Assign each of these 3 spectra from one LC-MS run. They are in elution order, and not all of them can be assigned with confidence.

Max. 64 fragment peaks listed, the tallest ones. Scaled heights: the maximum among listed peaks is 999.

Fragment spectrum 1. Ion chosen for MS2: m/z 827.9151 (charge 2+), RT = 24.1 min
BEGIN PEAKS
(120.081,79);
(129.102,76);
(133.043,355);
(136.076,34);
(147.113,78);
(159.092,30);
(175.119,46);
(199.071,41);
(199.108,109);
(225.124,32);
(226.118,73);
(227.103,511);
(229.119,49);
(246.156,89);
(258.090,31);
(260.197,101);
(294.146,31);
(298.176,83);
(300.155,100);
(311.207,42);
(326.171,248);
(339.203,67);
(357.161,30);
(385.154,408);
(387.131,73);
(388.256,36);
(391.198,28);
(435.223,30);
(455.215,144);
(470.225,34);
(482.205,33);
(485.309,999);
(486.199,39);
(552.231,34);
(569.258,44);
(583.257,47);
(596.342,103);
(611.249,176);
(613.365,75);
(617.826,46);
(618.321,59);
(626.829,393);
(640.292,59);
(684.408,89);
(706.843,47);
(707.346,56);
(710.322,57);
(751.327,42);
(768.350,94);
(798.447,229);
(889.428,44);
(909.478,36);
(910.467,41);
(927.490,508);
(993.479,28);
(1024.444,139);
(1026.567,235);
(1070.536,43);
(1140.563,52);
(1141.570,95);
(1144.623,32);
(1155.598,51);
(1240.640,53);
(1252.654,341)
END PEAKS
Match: QIC(+57.02)PEVENAQPGALK as its M+1 isotope
Confidence: 0.55
Close rivals: Q(+0.98)IC(+57.02)PEVENAQPGALK, probability 0.35
The 1 Da shift has two readings: isotope or deamidation.
Protein's organism: Homo sapiens
Peak assignments under the best match: 485.309: y5; 227.103: PE internal; 927.490: y9; 385.154: b3-NH3; 626.829: y12++; 133.043: C(cam) immonium; 1252.654: y12; 326.171: PEV internal; 1026.567: y10; 798.447: y8; 611.249: b5-NH3; 455.215: PEVE internal; 1024.444: b9-NH3; 199.108: PE-CO internal; 596.342: y6-NH3; 260.197: y2; 684.408: y7; 147.113: y1; 129.102: y1-H2O; 613.365: y6; 387.131: C(+57.02)PE internal; 226.118: QP internal; 339.203: PGAL internal; 640.292: PEVENA internal; 618.321: y12-NH3++; 710.322: b6-NH3; 707.346: y13++ iso1; 1155.598: y11; 229.119: EV internal; 706.843: y13++; 617.826: y12-H2O++; 569.258: PEVEN internal; 910.467: y9-NH3; 486.199: C(+57.02)PEV internal; 909.478: y9-H2O; 388.256: y4; 482.205: b4-NH3; 225.124: b2-NH3; 258.090: C(+57.02)P internal

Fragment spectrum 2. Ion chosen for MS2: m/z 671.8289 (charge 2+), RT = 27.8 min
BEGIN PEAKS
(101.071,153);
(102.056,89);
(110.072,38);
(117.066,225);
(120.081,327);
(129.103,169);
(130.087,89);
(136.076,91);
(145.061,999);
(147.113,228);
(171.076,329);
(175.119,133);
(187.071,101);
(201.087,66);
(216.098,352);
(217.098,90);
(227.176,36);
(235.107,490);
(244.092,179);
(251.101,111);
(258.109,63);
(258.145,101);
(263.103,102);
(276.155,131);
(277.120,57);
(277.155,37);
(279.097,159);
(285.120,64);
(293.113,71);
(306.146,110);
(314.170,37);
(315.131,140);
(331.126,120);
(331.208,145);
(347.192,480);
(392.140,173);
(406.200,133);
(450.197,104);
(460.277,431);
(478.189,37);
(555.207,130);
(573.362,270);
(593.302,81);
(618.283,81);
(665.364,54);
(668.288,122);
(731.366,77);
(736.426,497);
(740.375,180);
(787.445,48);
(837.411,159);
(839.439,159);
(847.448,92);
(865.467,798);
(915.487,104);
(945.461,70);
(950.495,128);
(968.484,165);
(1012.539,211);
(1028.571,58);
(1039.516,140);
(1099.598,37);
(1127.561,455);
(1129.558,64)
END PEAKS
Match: SGAN(+0.98)FEYIIAEK
Confidence: 0.99
Close rivals: n/a
Precursor mass error: -1.5 ppm
Protein's organism: Homo sapiens
Peak assignments: 145.061: b2; 865.467: y7; 736.426: y6; 235.107: N(+0.98)F-CO internal; 347.192: y3; 1127.561: y9; 460.277: y4; 216.098: b3; 120.081: F immonium; 573.362: y5; 147.113: y1; 117.066: a2; 1012.539: y8; 244.092: GAN(+0.98) internal; 129.103: y1-H2O; 406.200: EYI internal; 276.155: y2; 555.207: N(+0.98)FEY internal; 331.126: b4; 450.197: a5; 263.103: N(+0.98)F internal; 187.071: AN(+0.98) internal; 258.145: y2-H2O; 847.448: y7-H2O; 136.076: Y immonium; 130.087: y1-NH3; 102.056: E immonium; 293.113: EY internal; 201.087: AE internal; 277.120: FE internal; 478.189: b5; 277.155: YI internal; 314.170: IAE internal; 227.176: II internal

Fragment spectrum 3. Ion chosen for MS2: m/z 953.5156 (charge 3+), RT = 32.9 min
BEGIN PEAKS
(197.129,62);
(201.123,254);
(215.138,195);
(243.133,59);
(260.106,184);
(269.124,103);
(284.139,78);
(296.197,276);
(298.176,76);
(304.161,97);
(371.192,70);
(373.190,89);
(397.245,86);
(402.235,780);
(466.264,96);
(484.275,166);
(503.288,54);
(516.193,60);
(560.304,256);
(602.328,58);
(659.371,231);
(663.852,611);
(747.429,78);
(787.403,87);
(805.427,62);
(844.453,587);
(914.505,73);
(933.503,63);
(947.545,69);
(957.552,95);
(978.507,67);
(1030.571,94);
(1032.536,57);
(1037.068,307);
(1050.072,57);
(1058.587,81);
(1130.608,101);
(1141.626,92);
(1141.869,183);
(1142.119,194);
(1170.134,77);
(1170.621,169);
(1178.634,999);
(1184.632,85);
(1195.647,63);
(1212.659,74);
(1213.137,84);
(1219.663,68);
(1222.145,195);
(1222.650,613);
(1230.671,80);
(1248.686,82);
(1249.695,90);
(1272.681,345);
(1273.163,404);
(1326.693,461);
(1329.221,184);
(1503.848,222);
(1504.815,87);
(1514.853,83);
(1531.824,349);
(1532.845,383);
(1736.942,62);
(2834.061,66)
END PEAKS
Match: VTLTSPWPRPLPWPGNTLGQVGTPGTK as its M+1 isotope
Confidence: 0.90
Close rivals: n/a
Protein's organism: Homo sapiens
Peak assignments: 1178.634: y22++; 402.235: y4; 1222.650: y23++ iso1; 663.852: y14++; 844.453: y9; 1326.693: y14; 1531.824: b13; 1272.681: y24++; 1037.068: y20++; 296.197: b3-H2O; 560.304: y6; 201.123: b2; 659.371: y7; 1503.848: a13; 215.138: TL internal; 1222.145: y23++; 1329.221: y25++; 484.275: b5-H2O; 269.124: PGN internal; 957.552: y10; 1249.695: b11 iso1; 397.245: b4-H2O; 1213.137: y23-H2O++; 1248.686: b11; 1058.587: y11; 284.139: PW internal; 747.429: PWPRPL internal; 1170.134: y22-NH3++; 1219.663: b23-H2O++; 805.427: y16++; 197.129: TL-H2O internal; 503.288: y5

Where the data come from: Organism of origin: Homo sapiens. The sample: run type: fraction series; strain: Hep3B; material: cells; health: hepatocellular carcinoma; method: Q Exactive, data-dependent LC-MS/MS; fraction: fraction 23. The fragmentation method was HCD.